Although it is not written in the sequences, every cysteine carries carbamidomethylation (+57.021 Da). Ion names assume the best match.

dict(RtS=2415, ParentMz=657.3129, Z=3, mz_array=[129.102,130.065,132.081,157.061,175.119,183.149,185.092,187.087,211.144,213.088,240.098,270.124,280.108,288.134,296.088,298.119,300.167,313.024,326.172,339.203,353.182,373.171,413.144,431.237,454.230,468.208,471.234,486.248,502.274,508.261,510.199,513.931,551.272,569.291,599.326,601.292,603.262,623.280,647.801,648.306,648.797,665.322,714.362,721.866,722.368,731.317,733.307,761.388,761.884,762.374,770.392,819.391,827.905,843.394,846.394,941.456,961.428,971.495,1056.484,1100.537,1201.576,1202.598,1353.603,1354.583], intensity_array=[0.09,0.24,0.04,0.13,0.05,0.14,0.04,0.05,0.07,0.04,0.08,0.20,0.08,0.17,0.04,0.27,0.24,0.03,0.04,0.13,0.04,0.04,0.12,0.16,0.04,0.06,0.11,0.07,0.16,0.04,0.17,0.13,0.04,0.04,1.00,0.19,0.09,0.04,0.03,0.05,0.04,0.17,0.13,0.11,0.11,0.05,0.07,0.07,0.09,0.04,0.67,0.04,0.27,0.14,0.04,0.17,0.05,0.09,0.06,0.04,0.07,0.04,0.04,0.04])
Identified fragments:
  175.119 y1+
  431.237 y4+
  502.274 y5+
  599.326 y6+
  300.167 y6++
  714.362 y7+
  843.394 y8+
  971.495 y9+
  486.248 y9++
  1100.537 y10+
  1201.576 y11+
  601.292 y11++
  665.322 y12++
  721.866 y13++
  770.392 y14++
  513.931 y14+++
  827.905 y15++
  761.388 y14-H2O++
  761.884 y14-NH3++
  819.391 y15-NH3++
  298.119 b2-H2O+
  413.144 b3-H2O+
  510.199 b4-H2O+
  623.280 b5-H2O+
  1353.603 b11-H2O+
  1354.583 b11-NH3+
  288.134 a2+
  183.149 PL-CO internal
  185.092 DP-CO internal
  211.144 PL internal
  213.088 DP internal
  326.172 DPL internal
  339.203 PLQ internal
  373.171 KED internal
  454.230 DPLQ internal
  569.291 PLQTE internal
  722.368 y13++ M+1
Rank 1: EWDPLQTEKEDPAGQAR
Confidence in the match: secure, 99%
Lower-ranked matches: -
Modifications: none | Theoretical neutral mass: 1968.9177 Da | Precursor error: -0.4 ppm | Cleavages seen: 13 of 16 | Organism: Homo sapiens | Precursor neutral mass: 1968.917 Da | Order taken from the database: E1-W2, G14-A16

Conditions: The specimen is from Homo sapiens. The technique used to fragment the peptides was HCD.